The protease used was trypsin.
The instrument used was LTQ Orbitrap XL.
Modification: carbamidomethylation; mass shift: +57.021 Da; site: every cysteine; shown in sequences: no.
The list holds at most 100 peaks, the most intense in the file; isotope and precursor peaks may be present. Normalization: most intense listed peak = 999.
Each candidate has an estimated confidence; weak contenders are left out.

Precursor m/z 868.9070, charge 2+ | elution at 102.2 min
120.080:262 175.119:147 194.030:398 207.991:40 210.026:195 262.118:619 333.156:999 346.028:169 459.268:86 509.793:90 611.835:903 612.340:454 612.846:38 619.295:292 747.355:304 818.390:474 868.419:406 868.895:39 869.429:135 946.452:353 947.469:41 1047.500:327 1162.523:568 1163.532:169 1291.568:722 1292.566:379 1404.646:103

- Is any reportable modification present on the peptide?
  No, none.

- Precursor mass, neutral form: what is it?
  Using (m/z − 1.00728) × 2, the mass is 1735.799 Da.

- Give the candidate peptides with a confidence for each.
  1) FNALEDTQAQCANVR (prob. 99%)

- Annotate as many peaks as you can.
  175.119 → y1 +R
459.268 → y4 +ANV
619.295 → y5 +C
747.355 → y6 +Q
818.390 → y7 +A
946.452 → y8 +Q
1047.500 → y9 +T
1162.523 → y10 +D
1291.568 → y11 +E
1404.646 → y12 +L
262.118 → b2 +FN
333.156 → b3 +A
120.080 → Imm-F
1163.532 → y10 13C
1292.566 → y11 13C

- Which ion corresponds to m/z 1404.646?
  The ion y12 gives the peak at m/z 1404.646; it corresponds to the last 12 residues (LEDTQAQCANVR), charge 1+.

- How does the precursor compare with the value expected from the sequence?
  The calculated m/z comes out at 868.9047, for an error of +2.7 ppm.

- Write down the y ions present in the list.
  y1, y4, y5, y6, y7, y8, y9, y10, y11 and y12.

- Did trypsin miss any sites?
  None present.